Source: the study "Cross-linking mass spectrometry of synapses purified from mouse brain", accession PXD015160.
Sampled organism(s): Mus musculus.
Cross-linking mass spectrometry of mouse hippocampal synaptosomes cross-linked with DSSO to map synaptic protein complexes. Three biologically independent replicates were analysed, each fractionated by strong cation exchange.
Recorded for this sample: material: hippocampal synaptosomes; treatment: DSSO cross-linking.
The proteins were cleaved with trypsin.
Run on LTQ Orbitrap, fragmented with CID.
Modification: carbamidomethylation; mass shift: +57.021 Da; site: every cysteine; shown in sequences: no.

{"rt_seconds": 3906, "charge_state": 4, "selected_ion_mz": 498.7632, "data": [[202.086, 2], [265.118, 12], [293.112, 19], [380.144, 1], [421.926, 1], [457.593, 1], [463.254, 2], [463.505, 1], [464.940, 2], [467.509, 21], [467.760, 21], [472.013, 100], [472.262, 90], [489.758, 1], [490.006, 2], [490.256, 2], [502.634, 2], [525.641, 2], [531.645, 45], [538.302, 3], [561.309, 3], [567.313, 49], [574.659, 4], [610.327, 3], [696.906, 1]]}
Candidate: unassigned
Observed mass: 1991.024 Da